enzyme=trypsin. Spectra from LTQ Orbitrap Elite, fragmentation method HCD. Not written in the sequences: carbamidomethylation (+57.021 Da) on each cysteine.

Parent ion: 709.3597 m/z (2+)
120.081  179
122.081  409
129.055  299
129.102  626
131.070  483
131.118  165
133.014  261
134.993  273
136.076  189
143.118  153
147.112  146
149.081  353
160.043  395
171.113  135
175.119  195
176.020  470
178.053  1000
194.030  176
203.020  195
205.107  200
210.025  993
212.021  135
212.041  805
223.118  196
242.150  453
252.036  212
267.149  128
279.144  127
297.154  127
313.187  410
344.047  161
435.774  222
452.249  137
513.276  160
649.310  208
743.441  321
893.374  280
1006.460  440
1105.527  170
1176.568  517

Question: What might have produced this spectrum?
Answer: IQAVLEDQSQMR (0.99)

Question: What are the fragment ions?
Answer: y10 1176.568, b2 242.150, y8 1006.460, b3 313.187, y7 893.374, y5 649.310, y1 175.119, y9 1105.527

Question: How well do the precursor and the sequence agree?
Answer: Theoretical m/z = 709.3588, thus error = +1.2 ppm.

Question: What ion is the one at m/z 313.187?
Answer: Assignment for m/z 313.187: b3, i.e. the first 3 residues (IQA), charge 1+.

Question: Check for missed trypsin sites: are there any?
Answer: None.

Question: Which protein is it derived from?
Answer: Telomerase-binding protein EST1A (Smg6, P61406), residues 1225 to 1236.